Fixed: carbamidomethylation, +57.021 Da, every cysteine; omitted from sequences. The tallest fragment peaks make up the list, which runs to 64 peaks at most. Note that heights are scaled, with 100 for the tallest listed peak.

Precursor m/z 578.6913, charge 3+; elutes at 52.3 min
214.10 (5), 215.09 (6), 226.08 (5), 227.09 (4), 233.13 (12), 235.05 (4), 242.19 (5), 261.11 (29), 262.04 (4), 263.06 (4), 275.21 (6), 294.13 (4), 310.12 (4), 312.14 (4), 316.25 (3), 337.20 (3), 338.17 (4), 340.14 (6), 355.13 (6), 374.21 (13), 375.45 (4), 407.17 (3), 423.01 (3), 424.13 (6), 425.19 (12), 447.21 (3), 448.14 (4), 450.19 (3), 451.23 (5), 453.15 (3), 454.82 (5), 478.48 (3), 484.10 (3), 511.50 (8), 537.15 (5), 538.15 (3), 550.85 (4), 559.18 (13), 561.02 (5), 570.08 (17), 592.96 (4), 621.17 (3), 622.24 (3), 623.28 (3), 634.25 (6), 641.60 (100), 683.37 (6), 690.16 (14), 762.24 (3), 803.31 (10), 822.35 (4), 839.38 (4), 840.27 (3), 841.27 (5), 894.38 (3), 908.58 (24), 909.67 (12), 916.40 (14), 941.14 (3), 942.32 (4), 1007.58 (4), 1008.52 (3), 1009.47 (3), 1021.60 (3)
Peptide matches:
* [-17.0265]-QDLIPYLPKPVLVKK, probability 99%
PTMs: cyclisation to pyroglutamate on the N-terminus | Explained intensity: 44% | Backbone bonds with an ion: 8 of 14 | From protein: Probable glycine dehydrogenase (decarboxylating) subunit 2 (gcvPB, P54377) | Precursor neutral mass: 1733.052 Da
What each peak is:
214.10 5 ?
215.09 6 ?
226.08 5 ?
227.09 4 ?
233.13 12 ?
235.05 4 ?
242.19 5 ?
261.11 29 ?
262.04 4 ?
263.06 4 ?
275.21 6 y2+
294.13 4 ?
310.12 4 ?
312.14 4 a3+
316.25 3 ?
337.20 3 ?
338.17 4 ?
340.14 6 b3+
355.13 6 ?
374.21 13 y3+
375.45 4 ?
407.17 3 ?
423.01 3 ?
424.13 6 ?
425.19 12 a4+
447.21 3 ?
448.14 4 ?
450.19 3 ?
451.23 5 ?
453.15 3 ?
454.82 5 y8++
478.48 3 ?
484.10 3 ?
511.50 8 y9++
537.15 5 ?
538.15 3 ?
550.85 4 ?
559.18 13 ?
561.02 5 ?
570.08 17 ?
592.96 4 y10++
621.17 3 ?
622.24 3 ?
623.28 3 ?
634.25 6 ?
641.60 100 y11++
683.37 6 y6+
690.16 14 ?
762.24 3 ?
803.31 10 y14-H2O++ or y14-NH3++
822.35 4 ?
839.38 4 ?
840.27 3 ?
841.27 5 ?
894.38 3 ?
908.58 24 y8+
909.67 12 y8+ isotope
916.40 14 ?
941.14 3 ?
942.32 4 ?
1007.58 4 ?
1008.52 3 ?
1009.47 3 ?
1021.60 3 y9+

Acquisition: Species sampled: Bacillus subtilis subsp. subtilis NCIB 3610 = ATCC 6051 = DSM 10. Sample conditions: strain: NCIB 3610; material: pellicle biofilm cells; time: 28 h. The peptides result from digestion with trypsin. Fragmentation mode: HCD. The fragment scans are low resolution (about ±0.5 m/z).